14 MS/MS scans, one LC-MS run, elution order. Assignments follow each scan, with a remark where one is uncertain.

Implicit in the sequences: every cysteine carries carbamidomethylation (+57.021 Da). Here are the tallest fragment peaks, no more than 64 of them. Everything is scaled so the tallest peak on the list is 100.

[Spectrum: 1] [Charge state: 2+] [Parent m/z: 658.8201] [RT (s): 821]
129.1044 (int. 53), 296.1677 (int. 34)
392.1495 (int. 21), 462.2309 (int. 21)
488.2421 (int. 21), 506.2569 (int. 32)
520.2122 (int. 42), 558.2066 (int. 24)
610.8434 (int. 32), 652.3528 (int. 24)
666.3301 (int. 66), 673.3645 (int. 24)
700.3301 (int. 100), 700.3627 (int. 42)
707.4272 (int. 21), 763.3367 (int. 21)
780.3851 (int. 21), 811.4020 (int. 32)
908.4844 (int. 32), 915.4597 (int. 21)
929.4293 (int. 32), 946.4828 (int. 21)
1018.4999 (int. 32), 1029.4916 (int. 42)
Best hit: SSLNSQPPTEEK
Estimated probability: 75%
Measured neutral mass: 1315.626 Da
Fragment assignments:
  488.2421 y_4-H2O
  700.3627 y_6
  811.4020 b_8
  915.4597 y_8
  1029.4916 y_9

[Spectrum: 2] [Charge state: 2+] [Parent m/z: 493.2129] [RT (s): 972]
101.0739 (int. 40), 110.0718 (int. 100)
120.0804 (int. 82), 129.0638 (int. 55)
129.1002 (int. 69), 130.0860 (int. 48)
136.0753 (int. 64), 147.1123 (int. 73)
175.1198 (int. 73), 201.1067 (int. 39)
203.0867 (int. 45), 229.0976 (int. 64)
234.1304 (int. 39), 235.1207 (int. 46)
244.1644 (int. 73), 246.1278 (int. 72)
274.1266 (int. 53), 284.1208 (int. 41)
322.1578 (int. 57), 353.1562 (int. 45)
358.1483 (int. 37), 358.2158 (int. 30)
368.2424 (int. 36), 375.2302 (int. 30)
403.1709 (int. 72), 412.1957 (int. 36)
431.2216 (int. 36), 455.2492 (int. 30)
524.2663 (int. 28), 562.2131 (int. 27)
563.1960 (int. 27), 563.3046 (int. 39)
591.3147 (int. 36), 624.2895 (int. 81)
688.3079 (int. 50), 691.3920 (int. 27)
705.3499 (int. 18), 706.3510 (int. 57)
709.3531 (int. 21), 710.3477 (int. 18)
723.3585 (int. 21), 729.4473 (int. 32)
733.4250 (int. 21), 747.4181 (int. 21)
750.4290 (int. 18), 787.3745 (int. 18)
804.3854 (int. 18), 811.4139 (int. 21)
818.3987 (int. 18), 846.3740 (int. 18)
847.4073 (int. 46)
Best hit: none found
Measured neutral mass: 984.411 Da

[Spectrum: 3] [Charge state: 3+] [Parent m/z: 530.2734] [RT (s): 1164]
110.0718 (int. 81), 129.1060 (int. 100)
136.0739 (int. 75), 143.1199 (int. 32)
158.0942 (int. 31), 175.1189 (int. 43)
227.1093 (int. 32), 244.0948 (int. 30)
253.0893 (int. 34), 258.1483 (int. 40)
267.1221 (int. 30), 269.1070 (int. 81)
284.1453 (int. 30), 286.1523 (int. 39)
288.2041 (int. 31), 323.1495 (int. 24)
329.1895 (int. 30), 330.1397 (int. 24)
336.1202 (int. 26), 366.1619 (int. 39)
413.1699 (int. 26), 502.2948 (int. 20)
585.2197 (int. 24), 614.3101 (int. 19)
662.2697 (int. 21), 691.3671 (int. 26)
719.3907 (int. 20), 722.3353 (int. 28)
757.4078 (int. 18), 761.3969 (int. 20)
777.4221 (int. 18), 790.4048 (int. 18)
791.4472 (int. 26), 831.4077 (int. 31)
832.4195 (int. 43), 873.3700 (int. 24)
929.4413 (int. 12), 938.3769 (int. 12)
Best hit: none found
Measured neutral mass: 1587.798 Da

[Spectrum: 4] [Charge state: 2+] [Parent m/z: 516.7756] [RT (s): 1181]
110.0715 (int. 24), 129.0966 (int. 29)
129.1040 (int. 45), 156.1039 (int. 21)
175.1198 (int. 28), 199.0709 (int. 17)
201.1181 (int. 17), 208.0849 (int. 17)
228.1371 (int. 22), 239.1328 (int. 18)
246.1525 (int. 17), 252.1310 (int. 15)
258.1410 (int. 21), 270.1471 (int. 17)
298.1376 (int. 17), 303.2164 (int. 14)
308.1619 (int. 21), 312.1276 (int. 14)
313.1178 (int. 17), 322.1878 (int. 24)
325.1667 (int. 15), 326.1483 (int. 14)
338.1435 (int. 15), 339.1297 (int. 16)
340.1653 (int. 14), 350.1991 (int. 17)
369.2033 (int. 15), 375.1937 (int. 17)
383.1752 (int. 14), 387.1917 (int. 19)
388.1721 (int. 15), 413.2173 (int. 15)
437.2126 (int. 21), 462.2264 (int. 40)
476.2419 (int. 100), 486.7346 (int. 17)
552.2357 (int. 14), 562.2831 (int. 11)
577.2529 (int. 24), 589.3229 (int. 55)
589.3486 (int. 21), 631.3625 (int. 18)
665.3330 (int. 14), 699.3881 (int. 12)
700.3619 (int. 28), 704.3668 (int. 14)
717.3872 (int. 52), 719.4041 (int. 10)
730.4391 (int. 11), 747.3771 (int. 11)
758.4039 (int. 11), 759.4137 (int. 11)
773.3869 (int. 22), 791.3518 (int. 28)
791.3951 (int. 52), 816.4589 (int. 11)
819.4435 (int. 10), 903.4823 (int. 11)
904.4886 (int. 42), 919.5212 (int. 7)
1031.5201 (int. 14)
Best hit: ESVQITAER
Estimated probability: 90%
Monoisotopic mass: 1031.5247 Da
Explained intensity: 28%
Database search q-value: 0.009
Protein's organism: Mus musculus
Measured neutral mass: 1031.537 Da
Order taken from the database: A7-E8
Fragment assignments:
  175.1198 y_1
  199.0709 b_2-H2O
  298.1376 b_3-H2O
  350.1991 y_6-H2O^2+
  375.1937 y_3
  476.2419 y_4
  589.3229 y_5
  699.3881 y_6-H2O
  700.3619 y_6-NH3
  717.3872 y_6
  816.4589 y_7
  903.4823 y_8

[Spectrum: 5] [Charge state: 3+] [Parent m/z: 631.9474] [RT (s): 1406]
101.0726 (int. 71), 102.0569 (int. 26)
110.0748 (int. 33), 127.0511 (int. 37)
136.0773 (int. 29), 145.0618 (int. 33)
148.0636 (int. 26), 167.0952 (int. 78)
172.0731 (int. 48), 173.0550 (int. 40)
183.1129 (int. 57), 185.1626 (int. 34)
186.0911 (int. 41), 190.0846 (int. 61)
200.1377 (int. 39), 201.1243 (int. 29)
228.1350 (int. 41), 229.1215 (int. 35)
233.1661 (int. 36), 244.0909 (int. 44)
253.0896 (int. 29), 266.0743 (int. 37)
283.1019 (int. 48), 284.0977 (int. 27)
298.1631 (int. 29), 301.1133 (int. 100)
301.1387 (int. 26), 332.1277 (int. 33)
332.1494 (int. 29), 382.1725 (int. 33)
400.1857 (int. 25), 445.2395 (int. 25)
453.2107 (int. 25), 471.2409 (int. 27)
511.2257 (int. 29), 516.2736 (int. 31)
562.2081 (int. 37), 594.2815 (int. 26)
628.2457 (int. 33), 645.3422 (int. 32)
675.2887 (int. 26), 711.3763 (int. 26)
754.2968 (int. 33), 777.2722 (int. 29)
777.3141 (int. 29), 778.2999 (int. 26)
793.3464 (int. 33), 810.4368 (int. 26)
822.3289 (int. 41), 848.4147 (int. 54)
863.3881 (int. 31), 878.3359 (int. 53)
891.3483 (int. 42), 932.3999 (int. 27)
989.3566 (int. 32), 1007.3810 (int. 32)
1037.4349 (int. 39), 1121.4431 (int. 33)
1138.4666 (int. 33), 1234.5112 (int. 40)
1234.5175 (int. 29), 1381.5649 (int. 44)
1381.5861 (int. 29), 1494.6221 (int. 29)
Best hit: unassigned
Measured neutral mass: 1892.820 Da

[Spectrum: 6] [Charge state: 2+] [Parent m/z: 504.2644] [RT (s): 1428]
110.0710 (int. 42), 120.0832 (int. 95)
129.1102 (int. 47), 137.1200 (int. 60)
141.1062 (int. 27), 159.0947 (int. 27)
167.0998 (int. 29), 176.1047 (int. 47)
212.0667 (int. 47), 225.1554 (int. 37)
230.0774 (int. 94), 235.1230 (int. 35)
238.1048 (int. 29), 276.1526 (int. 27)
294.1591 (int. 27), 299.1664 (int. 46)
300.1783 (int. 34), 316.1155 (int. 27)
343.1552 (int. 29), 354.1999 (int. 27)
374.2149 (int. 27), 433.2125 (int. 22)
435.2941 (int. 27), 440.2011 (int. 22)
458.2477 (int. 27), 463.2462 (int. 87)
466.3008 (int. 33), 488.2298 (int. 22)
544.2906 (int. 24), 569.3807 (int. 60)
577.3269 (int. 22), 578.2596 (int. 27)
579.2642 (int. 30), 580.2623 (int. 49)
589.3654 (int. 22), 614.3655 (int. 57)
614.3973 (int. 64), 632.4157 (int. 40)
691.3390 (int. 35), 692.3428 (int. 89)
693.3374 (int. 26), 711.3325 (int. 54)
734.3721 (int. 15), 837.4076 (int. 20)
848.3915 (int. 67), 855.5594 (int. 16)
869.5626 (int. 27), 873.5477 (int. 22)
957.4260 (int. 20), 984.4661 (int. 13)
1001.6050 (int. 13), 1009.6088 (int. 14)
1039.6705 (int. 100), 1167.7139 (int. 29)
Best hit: none found
Measured neutral mass: 1006.514 Da

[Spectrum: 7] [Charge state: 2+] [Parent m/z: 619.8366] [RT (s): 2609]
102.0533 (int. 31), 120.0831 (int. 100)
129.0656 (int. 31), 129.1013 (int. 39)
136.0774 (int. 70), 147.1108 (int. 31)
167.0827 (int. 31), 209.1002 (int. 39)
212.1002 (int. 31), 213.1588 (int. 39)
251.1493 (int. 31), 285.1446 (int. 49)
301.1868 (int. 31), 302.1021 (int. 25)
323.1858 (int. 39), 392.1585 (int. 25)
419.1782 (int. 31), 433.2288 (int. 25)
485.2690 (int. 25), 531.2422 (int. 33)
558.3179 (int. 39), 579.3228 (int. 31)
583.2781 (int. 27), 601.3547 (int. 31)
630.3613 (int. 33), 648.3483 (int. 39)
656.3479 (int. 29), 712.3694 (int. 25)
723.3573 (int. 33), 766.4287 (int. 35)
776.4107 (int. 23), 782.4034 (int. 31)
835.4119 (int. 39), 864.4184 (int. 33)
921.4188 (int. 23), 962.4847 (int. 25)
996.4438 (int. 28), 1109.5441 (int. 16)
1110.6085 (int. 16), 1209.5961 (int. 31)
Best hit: unidentified
Measured neutral mass: 1237.659 Da

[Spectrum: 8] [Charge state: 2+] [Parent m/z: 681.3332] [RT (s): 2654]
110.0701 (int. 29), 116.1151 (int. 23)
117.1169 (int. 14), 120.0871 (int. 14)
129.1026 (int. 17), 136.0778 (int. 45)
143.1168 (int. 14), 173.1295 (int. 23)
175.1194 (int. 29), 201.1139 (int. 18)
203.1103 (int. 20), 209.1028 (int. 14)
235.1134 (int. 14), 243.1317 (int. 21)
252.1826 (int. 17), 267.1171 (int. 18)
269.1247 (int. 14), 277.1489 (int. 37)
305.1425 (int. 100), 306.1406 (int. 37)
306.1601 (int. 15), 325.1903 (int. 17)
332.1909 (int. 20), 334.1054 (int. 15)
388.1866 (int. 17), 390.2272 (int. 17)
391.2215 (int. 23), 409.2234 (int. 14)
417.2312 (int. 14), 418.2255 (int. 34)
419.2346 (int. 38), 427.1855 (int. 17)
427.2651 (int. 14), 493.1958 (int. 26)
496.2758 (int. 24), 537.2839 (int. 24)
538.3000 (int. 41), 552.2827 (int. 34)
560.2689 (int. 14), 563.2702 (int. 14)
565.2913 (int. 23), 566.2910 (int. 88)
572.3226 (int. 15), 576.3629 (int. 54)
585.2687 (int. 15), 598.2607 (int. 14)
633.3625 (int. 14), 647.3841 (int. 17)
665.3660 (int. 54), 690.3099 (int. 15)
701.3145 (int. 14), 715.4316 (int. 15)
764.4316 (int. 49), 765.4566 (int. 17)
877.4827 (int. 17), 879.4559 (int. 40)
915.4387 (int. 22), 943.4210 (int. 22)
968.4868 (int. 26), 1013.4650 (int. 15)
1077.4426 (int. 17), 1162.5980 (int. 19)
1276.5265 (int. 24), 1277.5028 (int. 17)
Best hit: unidentified
Measured neutral mass: 1360.652 Da

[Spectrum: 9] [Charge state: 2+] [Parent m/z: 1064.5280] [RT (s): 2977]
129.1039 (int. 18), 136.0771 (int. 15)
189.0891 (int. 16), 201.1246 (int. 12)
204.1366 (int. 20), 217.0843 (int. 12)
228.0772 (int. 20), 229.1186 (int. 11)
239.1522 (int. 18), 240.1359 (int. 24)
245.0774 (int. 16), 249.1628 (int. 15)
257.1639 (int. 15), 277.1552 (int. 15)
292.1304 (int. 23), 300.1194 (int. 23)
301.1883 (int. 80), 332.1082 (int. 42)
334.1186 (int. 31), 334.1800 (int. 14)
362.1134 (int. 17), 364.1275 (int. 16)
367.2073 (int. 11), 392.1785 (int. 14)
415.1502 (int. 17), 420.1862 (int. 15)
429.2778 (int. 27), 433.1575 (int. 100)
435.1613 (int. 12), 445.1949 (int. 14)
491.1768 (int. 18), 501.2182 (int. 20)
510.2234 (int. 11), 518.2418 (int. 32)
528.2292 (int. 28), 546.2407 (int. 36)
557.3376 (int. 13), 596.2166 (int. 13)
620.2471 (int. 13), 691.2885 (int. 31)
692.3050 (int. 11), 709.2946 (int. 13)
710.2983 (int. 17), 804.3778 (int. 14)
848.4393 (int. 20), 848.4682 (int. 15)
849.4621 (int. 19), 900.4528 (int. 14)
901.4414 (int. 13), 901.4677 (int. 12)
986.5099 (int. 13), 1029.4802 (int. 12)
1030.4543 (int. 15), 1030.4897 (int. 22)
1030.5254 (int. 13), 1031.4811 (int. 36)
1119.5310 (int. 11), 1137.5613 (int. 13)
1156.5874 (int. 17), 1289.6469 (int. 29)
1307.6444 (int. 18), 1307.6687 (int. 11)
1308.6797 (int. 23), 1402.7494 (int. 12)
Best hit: not identified
Measured neutral mass: 2127.041 Da

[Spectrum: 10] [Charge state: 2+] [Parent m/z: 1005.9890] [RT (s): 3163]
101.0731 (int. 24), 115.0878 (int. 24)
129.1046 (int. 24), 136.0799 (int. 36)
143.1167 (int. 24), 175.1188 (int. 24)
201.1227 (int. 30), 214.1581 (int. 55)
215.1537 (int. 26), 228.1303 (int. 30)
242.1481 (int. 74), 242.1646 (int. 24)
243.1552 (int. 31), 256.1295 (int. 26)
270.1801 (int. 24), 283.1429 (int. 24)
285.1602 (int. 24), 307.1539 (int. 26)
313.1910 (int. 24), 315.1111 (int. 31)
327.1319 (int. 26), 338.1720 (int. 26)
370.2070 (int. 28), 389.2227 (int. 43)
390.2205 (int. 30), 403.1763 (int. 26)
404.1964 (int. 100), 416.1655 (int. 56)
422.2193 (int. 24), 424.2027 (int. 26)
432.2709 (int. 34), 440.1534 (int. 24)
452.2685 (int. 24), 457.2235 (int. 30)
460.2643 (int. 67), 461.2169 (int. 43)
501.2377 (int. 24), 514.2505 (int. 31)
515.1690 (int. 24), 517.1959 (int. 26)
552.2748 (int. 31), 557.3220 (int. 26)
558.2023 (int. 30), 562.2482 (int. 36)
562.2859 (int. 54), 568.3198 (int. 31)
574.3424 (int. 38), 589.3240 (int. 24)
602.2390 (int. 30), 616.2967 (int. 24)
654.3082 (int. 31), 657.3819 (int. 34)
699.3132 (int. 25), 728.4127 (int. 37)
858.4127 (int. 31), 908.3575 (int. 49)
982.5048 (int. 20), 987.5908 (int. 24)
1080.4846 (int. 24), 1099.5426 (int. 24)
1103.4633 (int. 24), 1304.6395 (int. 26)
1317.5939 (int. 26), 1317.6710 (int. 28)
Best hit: no reliable match
Measured neutral mass: 2009.963 Da

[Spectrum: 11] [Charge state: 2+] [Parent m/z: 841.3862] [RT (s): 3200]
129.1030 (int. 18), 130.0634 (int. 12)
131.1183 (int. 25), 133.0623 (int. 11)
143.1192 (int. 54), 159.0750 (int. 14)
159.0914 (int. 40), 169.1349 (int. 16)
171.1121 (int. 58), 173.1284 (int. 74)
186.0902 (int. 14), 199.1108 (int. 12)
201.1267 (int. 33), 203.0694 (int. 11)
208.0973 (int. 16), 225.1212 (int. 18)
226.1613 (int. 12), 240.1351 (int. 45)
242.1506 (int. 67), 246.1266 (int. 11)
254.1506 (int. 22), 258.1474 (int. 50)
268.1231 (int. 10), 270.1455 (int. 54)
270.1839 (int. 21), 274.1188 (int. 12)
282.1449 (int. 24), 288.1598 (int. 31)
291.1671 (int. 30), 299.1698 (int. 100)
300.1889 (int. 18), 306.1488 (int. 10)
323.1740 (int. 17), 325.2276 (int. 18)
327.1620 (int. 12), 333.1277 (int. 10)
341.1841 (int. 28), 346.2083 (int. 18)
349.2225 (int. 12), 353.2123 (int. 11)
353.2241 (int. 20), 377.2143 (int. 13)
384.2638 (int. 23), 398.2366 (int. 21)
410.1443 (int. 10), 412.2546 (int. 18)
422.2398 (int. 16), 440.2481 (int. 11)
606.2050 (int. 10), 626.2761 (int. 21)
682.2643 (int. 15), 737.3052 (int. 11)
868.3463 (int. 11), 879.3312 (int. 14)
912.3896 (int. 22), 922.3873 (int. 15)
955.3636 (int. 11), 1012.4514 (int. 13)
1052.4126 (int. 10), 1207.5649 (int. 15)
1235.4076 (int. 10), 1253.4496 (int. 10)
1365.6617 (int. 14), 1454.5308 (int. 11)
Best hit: no confident match
Measured neutral mass: 1680.758 Da

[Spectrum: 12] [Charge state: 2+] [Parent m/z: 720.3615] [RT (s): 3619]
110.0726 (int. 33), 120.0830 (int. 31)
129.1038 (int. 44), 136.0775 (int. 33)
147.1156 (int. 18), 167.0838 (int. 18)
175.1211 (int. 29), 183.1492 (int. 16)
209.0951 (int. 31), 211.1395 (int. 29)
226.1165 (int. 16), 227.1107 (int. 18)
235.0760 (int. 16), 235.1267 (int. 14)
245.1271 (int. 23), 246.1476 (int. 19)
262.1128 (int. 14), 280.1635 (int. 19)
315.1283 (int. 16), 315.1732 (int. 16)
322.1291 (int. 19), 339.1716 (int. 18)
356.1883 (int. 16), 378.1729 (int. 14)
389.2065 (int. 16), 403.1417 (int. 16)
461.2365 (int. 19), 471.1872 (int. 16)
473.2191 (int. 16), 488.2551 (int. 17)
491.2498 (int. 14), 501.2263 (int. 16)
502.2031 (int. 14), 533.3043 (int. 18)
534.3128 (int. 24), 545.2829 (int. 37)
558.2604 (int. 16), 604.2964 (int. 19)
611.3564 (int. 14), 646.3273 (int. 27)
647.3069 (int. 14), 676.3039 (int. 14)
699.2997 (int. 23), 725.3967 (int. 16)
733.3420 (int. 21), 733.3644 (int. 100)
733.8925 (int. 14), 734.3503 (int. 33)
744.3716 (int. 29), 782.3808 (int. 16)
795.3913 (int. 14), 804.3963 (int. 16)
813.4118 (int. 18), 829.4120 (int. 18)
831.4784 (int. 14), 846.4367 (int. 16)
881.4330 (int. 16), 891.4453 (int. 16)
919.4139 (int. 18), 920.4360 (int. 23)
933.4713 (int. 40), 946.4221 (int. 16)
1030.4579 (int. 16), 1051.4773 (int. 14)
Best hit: unidentified
Measured neutral mass: 1438.708 Da

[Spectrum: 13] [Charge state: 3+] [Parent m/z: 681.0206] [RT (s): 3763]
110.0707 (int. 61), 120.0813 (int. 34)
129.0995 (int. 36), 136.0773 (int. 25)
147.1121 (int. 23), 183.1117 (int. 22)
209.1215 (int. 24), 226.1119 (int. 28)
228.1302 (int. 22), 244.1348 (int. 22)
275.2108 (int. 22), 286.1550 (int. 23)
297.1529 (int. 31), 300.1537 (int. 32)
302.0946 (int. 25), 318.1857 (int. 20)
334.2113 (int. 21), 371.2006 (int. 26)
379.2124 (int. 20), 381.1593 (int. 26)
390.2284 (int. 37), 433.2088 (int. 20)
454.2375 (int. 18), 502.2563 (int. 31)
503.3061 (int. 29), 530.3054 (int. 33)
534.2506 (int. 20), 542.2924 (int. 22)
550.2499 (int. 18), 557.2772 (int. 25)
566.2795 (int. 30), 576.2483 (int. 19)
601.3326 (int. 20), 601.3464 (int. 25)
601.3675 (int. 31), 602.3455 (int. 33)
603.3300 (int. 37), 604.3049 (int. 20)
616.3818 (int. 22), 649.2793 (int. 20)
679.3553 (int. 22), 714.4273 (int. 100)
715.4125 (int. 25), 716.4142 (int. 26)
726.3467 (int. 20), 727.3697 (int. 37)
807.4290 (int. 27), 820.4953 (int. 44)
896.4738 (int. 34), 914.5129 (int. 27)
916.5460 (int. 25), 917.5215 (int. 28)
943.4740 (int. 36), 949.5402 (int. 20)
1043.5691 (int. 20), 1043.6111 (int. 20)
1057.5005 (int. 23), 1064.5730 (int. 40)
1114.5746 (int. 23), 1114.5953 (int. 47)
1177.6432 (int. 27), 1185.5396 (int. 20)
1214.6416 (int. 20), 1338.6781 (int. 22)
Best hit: LGGSLADSYLDEGFLLDKK
Estimated probability: 90%
Monoisotopic mass: 2040.0415 Da
Explained intensity: 18%
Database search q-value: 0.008
Protein's organism: Mus musculus
Measured neutral mass: 2040.040 Da
Order taken from the database: L1-G3, S4-Y9, G13-L16
Fragment assignments:
  120.0813 immonium F
  136.0773 immonium Y
  147.1121 y_1
  228.1302 b_3
  275.2108 y_2
  297.1529 b_4-H2O
  390.2284 y_3
  820.4953 y_7
  949.5402 y_8
  1064.5730 y_9
  1177.6432 y_10

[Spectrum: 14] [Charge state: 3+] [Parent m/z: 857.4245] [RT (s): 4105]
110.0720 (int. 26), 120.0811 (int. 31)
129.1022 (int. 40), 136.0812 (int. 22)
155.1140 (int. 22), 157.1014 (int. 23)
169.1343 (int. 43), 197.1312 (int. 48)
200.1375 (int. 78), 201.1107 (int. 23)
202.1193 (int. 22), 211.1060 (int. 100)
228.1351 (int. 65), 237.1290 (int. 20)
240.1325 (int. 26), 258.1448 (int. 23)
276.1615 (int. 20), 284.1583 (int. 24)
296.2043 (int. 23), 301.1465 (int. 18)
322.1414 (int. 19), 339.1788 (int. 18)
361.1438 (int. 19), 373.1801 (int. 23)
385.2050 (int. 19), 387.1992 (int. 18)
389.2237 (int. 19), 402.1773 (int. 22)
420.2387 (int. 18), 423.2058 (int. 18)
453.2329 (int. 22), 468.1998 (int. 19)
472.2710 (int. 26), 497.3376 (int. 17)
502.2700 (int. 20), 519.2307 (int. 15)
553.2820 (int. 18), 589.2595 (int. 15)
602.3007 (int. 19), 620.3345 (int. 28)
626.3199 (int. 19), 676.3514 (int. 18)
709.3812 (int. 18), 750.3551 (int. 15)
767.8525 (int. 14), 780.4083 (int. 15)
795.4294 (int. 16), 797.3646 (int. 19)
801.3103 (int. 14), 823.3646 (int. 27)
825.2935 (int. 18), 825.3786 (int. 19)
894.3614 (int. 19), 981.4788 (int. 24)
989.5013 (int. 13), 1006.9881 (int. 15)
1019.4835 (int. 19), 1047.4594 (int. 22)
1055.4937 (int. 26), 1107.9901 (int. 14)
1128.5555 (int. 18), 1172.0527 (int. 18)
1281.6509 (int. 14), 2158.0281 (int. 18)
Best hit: none found
Measured neutral mass: 2569.252 Da

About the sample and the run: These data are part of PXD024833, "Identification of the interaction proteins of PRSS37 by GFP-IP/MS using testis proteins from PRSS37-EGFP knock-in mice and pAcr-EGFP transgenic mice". This sample is of Mus musculus origin. Testis lysates immunoprecipitated with anti-GFP mAb magnetic beads; SDS elution, TCA precipitation, reduction/alkylation, trypsin digestion; nanoLC C18 90 min gradient on TripleTOF 5600, IDA mode. The sample: material: testis; genotype: PRSS37-EGFP knock-in heterozygous; extract: anti-GFP immunoprecipitation. The protease here was trypsin. MS used: TripleTOF 5600.